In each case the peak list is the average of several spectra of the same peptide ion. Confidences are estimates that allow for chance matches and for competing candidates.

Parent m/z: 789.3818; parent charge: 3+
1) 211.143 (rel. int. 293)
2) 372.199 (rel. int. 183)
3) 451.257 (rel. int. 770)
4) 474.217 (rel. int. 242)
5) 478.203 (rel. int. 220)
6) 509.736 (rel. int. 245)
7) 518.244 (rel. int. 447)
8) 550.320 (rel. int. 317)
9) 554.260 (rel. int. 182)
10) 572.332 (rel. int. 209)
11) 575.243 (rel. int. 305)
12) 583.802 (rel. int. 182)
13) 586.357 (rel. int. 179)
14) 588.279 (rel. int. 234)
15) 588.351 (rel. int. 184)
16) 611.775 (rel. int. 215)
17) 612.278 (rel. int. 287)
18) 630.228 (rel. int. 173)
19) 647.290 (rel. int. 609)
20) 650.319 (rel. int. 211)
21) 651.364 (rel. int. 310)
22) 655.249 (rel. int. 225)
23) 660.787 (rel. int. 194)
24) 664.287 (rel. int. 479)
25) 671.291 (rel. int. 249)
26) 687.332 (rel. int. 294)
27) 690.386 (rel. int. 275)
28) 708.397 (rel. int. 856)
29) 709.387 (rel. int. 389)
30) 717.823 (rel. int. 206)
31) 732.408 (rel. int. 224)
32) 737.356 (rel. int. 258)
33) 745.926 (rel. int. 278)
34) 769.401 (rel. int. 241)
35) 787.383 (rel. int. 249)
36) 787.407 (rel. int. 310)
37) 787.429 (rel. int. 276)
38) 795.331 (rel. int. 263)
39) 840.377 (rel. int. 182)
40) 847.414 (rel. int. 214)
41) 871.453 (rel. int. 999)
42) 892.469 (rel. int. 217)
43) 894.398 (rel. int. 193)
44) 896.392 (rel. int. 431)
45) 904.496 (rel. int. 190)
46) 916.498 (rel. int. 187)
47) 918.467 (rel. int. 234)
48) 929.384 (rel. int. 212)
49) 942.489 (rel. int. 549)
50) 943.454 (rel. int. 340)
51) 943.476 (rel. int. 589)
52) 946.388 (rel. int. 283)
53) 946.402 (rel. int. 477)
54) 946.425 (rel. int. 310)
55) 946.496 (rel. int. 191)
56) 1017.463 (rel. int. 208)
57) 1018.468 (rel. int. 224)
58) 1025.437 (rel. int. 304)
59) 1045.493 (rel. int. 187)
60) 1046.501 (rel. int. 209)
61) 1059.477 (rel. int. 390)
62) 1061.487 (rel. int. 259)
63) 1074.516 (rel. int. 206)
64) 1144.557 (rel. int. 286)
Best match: FEPC(+57.02)GLNQLYAMAYGTVPVVH
Match confidence: 99%
PTMs: carbamidomethylation on C4
Elemental formula: C108H160N26O30S2
Calculated monoisotopic mass: 2365.1235 Da
Cleavages seen: 10 of 20
Annotation:
- 451.257: y(4)
- 550.320: y(5)
- 651.364: y(6)
- 690.386: y(7)-H2O
- 708.397: y(7)
- 871.453: y(8)
- 929.384: b(8)-NH3
- 942.489: y(9)
- 943.476: y(9) 13C
- 946.402: b(8)
- 1045.493: y(19)²⁺
- 1059.477: b(9)
- 1144.557: y(11)

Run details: The sample was taken from Zea mays. Precursor fragmentation: CID.